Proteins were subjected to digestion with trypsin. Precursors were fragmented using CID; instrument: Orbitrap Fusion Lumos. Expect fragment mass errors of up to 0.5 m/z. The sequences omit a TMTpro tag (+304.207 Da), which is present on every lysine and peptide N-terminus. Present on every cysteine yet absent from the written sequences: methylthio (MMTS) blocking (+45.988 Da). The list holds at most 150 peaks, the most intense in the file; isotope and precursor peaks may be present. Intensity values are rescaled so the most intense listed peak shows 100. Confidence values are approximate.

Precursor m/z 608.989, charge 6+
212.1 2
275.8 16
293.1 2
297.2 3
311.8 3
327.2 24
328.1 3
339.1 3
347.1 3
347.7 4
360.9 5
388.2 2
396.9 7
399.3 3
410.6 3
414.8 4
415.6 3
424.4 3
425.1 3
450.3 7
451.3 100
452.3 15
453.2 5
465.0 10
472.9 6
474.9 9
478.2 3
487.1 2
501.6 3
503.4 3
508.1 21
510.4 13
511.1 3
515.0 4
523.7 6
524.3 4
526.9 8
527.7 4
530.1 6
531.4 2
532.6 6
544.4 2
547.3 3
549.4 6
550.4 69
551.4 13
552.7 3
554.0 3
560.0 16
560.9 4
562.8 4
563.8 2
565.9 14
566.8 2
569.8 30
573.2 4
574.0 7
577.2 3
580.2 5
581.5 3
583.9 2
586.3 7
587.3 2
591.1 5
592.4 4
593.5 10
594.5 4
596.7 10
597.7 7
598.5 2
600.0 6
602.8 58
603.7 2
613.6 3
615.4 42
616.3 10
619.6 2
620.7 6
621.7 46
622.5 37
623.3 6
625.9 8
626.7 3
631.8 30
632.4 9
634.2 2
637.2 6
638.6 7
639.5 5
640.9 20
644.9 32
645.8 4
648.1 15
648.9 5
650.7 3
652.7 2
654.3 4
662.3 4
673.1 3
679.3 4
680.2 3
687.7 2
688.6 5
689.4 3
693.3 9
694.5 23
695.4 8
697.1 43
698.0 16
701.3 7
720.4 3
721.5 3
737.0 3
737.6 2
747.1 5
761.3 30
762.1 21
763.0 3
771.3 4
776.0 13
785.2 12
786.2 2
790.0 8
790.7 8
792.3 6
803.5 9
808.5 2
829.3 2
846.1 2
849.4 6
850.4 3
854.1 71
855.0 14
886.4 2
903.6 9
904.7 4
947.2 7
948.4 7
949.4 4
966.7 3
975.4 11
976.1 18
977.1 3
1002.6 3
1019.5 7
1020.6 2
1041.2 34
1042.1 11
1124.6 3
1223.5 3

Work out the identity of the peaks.
y2++ 275.8
y1 451.3
y1 isotope 452.3
y2 550.4
y2 isotope 551.4
b9++ 565.9
b10++ 615.4
y3 621.7
b11++ 697.1
b12++ 761.3
y12++ 785.2
b13++ 790.0
b14++ 854.1
b15++ 903.6
b17++ 975.4
b18++ 1041.2

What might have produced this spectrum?
GLGHGAFGEVYEGQVSGMPNDPSPLQVAVK, very strong, 99%

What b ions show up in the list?
b9, b10, b11, b12, b13, b14, b15, b17 and b18.

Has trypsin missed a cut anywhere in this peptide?
No missed cleavages.

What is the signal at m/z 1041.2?
m/z 1041.2 corresponds to b18++, i.e. the first 18 residues (GLGHGAFGEVYEGQVSGM), charge 2+.

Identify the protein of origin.
ALK tyrosine kinase receptor (ALK, Q9UM73), residues 1121 to 1150.